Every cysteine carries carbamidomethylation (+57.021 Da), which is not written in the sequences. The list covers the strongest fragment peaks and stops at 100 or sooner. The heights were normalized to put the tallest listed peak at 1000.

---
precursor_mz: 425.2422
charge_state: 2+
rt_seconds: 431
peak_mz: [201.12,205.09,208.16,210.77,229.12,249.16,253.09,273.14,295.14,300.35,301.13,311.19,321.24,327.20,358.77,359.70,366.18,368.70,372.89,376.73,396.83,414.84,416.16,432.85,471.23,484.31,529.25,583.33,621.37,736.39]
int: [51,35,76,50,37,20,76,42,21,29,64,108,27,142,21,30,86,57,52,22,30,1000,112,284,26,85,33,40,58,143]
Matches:
- IDHYLGK[Label:2H(4)]	confident
Elemental formula: C39H56[2H]4N10O11
Calculated monoisotopic mass: 848.4694 Da
Error: +0.5 ppm
Bond coverage: 5 of 6
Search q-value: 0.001
Fragment assignments: 208.16 y2, 321.24 y3, 484.31 y4, 621.37 y5, 311.19 y5 2+, 736.39 y6, 368.70 y6 2+, 229.12 b2, 366.18 b3, 529.25 b4, 359.70 y6-H2O 2+, 201.12 a2, 416.16 DHY internal, 471.23 HYLG internal

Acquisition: Source organism: Homo sapiens. Sample conditions: strain: Jurkat (CD22BBz CAR clone) co-incubated with NALM6; material: cells; time: 15 min co-incubation; extract: phosphopeptides (TiO2 and Fe-NTA enrichment); fraction: high pH fraction 6. Digested with trypsin. Instrument: Q Exactive HF-X; fragmentation: HCD.